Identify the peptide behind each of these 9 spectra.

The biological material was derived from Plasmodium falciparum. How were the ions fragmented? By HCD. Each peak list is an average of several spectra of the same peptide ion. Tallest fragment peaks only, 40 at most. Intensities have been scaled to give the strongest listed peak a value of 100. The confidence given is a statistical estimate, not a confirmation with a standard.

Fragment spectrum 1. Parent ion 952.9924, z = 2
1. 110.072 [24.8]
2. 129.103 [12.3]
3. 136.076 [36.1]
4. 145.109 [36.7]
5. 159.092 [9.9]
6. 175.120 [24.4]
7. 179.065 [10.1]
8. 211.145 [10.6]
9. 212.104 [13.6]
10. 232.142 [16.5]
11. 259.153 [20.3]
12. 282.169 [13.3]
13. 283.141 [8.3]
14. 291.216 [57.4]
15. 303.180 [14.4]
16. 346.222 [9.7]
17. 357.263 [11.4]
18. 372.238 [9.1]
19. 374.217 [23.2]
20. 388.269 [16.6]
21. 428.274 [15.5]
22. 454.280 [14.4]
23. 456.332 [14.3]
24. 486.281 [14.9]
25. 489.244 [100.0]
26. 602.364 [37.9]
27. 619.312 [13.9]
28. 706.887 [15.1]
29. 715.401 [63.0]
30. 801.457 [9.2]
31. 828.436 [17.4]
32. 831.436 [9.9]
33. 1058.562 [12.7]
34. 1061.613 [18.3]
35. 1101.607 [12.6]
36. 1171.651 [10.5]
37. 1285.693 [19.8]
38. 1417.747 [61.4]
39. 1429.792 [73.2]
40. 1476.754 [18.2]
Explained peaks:
  175.120 y1 +R
  1101.607 y9
  1476.754 y12 +PYD
  282.169 b1 +[iTRAQ4plex]-H
  110.072 immonium H
  136.076 immonium Y
  145.109 cleaved tag
Call: [iTRAQ4plex]-HFPYDIVHTIEYAR, probable, 90%
Calculated monoisotopic mass: 1903.9703 Da
Share of listed intensity explained: 18%

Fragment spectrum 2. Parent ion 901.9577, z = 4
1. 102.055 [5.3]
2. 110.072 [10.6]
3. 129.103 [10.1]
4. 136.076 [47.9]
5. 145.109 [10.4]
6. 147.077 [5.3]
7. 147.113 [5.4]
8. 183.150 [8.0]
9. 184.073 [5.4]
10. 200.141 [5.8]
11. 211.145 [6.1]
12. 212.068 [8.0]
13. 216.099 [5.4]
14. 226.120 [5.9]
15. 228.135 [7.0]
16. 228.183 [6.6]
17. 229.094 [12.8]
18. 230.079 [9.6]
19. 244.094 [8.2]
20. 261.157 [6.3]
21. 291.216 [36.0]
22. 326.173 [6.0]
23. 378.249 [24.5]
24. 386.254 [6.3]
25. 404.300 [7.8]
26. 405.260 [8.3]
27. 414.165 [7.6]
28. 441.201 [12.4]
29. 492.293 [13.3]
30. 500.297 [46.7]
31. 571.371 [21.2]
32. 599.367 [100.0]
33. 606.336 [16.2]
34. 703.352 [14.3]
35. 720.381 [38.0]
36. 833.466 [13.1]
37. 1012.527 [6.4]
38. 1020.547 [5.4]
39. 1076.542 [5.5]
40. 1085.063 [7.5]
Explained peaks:
  291.216 y1 +K[iTRAQ4plex]
  378.249 y2 +S
  492.293 y3 +N
  606.336 y4 +N
  720.381 y5 +N
  833.466 y6 +I
  386.254 b2 +[iTRAQ4plex]-LQ
  500.297 b3 +N
  599.367 b4 +V
  1012.527 b8
  1020.547 b16^2
  1085.063 b17^2 +E
  703.352 y5-NH3
  1076.542 b17-NH3^2
  571.371 a4
  183.150 internal-PI-CO
  200.141 internal-IN-CO
  211.145 internal-PI
  228.135 internal-IN
  229.094 internal-NN
  230.079 internal-ND
  326.173 internal-PID
  414.165 internal-PSND
  441.201 internal-PIDD
  102.055 immonium E
  136.076 immonium Y
  145.109 cleaved tag
Call: [iTRAQ4plex]-LQNVPSNDNNGELLK[iTRAQ4plex]DEPIDDYINNNSK[iTRAQ4plex], probable, 90%
Calculated monoisotopic mass: 3603.8018 Da
Share of listed intensity explained: 84%

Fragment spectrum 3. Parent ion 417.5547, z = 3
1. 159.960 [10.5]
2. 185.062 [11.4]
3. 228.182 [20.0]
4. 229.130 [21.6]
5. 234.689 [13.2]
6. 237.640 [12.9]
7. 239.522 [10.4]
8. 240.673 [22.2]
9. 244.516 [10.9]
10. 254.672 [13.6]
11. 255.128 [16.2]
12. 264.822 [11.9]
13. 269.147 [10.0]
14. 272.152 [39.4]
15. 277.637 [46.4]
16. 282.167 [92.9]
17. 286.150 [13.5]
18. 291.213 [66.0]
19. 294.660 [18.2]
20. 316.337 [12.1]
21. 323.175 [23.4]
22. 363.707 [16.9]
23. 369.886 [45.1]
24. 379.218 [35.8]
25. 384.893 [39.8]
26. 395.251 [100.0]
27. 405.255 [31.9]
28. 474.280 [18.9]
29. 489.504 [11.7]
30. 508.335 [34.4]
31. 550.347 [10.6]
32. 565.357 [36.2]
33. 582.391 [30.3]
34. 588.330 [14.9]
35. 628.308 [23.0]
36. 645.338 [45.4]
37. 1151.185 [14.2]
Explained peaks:
  291.213 y1 +K[iTRAQ4plex]
  405.255 y2 +N
  282.167 b1 +[iTRAQ4plex]-H
  395.251 b2 +I
  508.335 b3 +L
  254.672 b3^2
  565.357 b4 +G
  474.280 y3-H3PO4
  237.640 y3-H3PO4^2
  294.660 y4-H3PO4^2
  645.338 y5-H3PO4
  323.175 y5-H3PO4^2
  384.893 p-H3PO4^3
Call: [iTRAQ4plex]-HILGNS[Phospho]NK[iTRAQ4plex], secure, 99%
Calculated monoisotopic mass: 1249.6424 Da
Share of listed intensity explained: 53%

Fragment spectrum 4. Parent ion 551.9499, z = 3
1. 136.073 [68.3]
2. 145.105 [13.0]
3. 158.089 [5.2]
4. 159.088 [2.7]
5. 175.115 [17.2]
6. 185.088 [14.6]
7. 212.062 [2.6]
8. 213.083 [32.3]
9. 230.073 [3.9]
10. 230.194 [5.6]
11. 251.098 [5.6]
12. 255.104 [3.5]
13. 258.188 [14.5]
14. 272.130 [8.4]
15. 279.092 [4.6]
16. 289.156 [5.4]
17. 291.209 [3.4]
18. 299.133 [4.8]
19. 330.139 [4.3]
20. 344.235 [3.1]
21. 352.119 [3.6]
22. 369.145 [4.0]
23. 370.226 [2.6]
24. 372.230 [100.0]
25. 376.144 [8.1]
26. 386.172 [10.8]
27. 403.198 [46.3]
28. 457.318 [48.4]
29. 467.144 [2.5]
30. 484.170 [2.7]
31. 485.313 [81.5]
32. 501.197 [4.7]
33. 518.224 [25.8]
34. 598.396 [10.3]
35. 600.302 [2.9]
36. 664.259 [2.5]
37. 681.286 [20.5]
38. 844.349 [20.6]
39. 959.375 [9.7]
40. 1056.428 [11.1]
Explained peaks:
  175.115 y1 +R
  289.156 y2 +N
  403.198 y3 +N
  518.224 y4 +D
  681.286 y5 +Y
  844.349 y6 +Y
  959.375 y7 +D
  1056.428 y8 +P
  258.188 b1 +[iTRAQ4plex]-I
  372.230 b2 +N
  485.313 b3 +I
  598.396 b4 +I
  158.089 y1-NH3
  272.130 y2-NH3
  386.172 y3-NH3
  501.197 y4-NH3
  251.098 y4-NH3^2
  664.259 y5-NH3
  230.194 a1
  344.235 a2
  457.318 a3
  185.088 internal-PD-CO
  213.083 internal-PD
  230.073 internal-DN
  279.092 internal-DY
  376.144 internal-PDY
  136.073 immonium Y
  145.105 cleaved tag
Call: [iTRAQ4plex]-INIIPDYYDNNR, secure, 99%
Calculated monoisotopic mass: 1652.8280 Da
Share of listed intensity explained: 94%

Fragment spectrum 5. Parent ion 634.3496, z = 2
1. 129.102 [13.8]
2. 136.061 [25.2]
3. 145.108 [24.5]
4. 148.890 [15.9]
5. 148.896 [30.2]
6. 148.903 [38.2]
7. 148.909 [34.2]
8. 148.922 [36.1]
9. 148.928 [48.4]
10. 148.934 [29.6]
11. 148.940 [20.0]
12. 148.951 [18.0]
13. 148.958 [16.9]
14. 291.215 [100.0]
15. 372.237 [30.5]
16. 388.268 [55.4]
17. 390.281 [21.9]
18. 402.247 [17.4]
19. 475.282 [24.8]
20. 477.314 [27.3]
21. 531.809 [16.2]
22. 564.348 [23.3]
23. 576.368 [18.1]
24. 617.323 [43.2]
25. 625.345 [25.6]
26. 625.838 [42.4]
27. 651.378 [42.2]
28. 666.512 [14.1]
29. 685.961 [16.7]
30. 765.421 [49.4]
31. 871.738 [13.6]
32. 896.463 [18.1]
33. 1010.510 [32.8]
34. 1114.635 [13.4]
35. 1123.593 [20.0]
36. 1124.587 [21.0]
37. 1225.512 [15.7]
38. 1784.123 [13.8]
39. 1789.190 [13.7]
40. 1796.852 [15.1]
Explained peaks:
  291.215 y1 +K[iTRAQ4plex]
  390.281 y2 +V
  477.314 y3 +S
  564.348 y4 +S
  651.378 y5 +S
  765.421 y6 +N
  896.463 y7 +M
  1010.510 y8 +N
  372.237 b2 +[iTRAQ4plex]-LN
  617.323 b4 +MN
  475.282 a3
  625.345 p-H2O^2
  625.838 p-NH3^2
  145.108 cleaved tag
Call: [iTRAQ4plex]-LNMNSSSVK[iTRAQ4plex], secure, 99%
Calculated monoisotopic mass: 1266.6846 Da
Share of listed intensity explained: 46%
Protein match: Guanylate cyclase alpha (GCalpha, Q8IHY1)
Residues: 1143-1151

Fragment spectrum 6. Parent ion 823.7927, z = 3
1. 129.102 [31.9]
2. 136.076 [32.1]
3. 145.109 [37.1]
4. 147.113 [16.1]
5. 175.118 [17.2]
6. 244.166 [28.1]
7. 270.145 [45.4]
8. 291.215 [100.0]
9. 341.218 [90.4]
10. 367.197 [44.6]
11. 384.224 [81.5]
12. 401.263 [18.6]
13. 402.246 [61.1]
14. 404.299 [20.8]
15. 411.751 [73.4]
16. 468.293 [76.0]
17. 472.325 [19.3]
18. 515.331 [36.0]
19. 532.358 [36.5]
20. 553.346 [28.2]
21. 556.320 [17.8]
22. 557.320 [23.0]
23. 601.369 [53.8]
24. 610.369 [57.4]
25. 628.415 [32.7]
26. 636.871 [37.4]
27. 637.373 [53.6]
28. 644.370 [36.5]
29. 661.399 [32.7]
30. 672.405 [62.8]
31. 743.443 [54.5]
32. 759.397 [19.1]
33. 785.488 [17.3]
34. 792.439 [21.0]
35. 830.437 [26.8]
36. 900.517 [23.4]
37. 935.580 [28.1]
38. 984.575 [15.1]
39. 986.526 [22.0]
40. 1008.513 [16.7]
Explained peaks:
  291.215 y1 +K[iTRAQ4plex]
  532.358 y3 +LQ
  661.399 y4 +E
  792.439 y5 +M
  1008.513 y7 +SE
  411.751 b4^2
  935.580 b5 +L
  468.293 b5^2
  553.346 b7^2 +IG
  610.369 b8^2 +N
  401.263 y2-H2O
  402.246 y2-NH3
  515.331 y3-NH3
  644.370 y4-NH3
  136.076 immonium Y
  145.109 cleaved tag
Call: [iTRAQ4plex]-K[iTRAQ4plex]YLELIGNLESEMELQK[iTRAQ4plex], secure, 99%
Calculated monoisotopic mass: 2468.3562 Da
Share of listed intensity explained: 45%

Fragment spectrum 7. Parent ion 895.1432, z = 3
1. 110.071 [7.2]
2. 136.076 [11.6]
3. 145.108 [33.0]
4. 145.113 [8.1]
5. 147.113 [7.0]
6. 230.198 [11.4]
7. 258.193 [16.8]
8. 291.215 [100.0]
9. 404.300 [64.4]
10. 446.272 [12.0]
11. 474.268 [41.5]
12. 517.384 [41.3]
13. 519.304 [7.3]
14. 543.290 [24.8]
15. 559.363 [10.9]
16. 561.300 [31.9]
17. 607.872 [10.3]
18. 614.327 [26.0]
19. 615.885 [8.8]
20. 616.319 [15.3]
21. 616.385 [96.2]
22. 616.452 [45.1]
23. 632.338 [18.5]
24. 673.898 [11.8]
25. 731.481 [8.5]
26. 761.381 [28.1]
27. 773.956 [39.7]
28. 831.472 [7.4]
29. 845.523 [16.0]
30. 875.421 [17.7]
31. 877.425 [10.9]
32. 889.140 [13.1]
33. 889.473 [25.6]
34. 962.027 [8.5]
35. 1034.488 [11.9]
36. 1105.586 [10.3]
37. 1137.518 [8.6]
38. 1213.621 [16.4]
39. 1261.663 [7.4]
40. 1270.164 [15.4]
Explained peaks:
  291.215 y1 +K[iTRAQ4plex]
  404.300 y2 +L
  517.384 y3 +L
  616.452 y4 +V
  731.481 y5 +D
  845.523 y6 +N
  559.363 y7^2 +K[iTRAQ4plex]
  616.385 y8^2 +N
  673.898 y9^2 +D
  773.956 y11^2 +SL
  831.472 y12^2 +D
  962.027 y14^2 +NF
  1105.586 y17^2 +SAE
  1213.621 y19^2 +SE
  258.193 b1 +[iTRAQ4plex]-L
  474.268 b3 +SE
  561.300 b4 +S
  632.338 b5 +A
  761.381 b6 +E
  875.421 b7 +N
  1137.518 b9 +FD
  1034.488 b16^2
  607.872 y8-NH3^2
  543.290 b4-H2O
  614.327 b5-H2O
  230.198 a1
  446.272 a3
  889.140 p-H2O^3
  889.473 p-NH3^3
  616.319 internal-DNK[iTRAQ4plex]N
  145.108 cleaved tag
Call: [iTRAQ4plex]-LSESAENFDSLDNK[iTRAQ4plex]NDVLLK[iTRAQ4plex], secure, 99%
Calculated monoisotopic mass: 2682.4078 Da
Share of listed intensity explained: 91%

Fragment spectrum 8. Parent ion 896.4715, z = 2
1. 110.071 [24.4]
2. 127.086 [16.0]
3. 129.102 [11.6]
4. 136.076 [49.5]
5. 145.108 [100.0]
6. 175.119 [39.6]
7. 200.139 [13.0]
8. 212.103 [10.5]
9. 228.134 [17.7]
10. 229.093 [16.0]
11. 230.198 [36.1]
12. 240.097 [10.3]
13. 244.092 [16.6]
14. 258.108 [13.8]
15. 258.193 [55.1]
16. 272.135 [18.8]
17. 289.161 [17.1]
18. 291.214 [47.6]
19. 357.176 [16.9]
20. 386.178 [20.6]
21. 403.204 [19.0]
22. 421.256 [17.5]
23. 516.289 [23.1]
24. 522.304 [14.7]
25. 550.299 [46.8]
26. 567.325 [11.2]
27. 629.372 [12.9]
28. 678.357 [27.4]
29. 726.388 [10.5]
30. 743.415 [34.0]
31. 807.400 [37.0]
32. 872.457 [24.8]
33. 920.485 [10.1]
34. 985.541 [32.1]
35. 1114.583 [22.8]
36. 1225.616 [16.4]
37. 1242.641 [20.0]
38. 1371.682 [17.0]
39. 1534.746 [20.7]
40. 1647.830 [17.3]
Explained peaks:
  175.119 y1 +R
  289.161 y2 +N
  403.204 y3 +N
  516.289 y4 +L
  629.372 y5 +I
  743.415 y6 +N
  872.457 y7 +E
  985.541 y8 +I
  1114.583 y9 +E
  1242.641 y10 +Q
  1371.682 y11 +E
  1534.746 y12 +Y
  258.193 b1 +[iTRAQ4plex]-L
  421.256 b2 +Y
  550.299 b3 +E
  678.357 b4 +Q
  807.400 b5 +E
  920.485 b6 +I
  272.135 y2-NH3
  386.178 y3-NH3
  726.388 y6-NH3
  1225.616 y10-NH3
  230.198 a1
  522.304 a3
  200.139 internal-NI-CO
  228.134 internal-NI
  229.093 internal-NN
  240.097 internal-EQ-H2O
  244.092 internal-EN
  258.108 internal-EQ
  357.176 internal-IEN
  136.076 immonium Y
  145.108 cleaved tag
Call: [iTRAQ4plex]-LYEQEIENILNNR, secure, 99%
Calculated monoisotopic mass: 1790.9285 Da
Share of listed intensity explained: 86%

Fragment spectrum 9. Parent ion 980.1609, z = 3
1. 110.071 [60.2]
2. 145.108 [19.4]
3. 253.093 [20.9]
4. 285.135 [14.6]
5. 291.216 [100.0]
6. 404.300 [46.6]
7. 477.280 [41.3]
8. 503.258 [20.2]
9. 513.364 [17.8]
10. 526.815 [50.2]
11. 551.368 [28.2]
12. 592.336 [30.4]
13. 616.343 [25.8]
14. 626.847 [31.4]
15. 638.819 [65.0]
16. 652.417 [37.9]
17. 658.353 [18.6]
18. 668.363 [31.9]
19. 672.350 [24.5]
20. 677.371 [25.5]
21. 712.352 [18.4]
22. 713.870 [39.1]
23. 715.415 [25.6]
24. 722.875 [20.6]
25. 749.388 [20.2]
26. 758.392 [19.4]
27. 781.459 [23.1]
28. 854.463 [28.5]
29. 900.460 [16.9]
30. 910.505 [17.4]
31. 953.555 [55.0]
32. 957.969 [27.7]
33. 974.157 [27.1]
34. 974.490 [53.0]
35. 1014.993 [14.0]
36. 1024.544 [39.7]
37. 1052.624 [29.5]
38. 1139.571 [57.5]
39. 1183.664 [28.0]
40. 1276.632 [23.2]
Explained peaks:
  291.216 y1 +K[iTRAQ4plex]
  404.300 y2 +L
  551.368 y3 +F
  652.417 y4 +T
  781.459 y5 +E
  910.505 y6 +E
  1024.544 y7 +N
  1139.571 y8 +D
  1276.632 y9 +H
  638.819 y9^2
  712.352 y10^2 +F
  513.364 b3 +[iTRAQ4plex]-LVR
  953.555 b7
  477.280 b7^2
  1052.624 b8 +V
  526.815 b8^2
  1183.664 b9 +M
  592.336 b9^2
  672.350 b10^2 +C[Carbamidomethyl]
  722.875 b11^2 +T
  758.392 b12^2 +A
  900.460 b14^2 +FH
  957.969 b15^2 +D
  1014.993 b16^2 +N
  713.870 b11-H2O^2
  749.388 b12-H2O^2
  974.157 p-H2O^3
  974.490 p-NH3^3
  253.093 internal-HD
  285.135 internal-FH
  110.071 immonium H
  145.108 cleaved tag
Call: [iTRAQ4plex]-LVRPEVDVMC[Carbamidomethyl]TAFHDNEETFLK[iTRAQ4plex], secure, 99%
Calculated monoisotopic mass: 2937.4608 Da
Share of listed intensity explained: 84%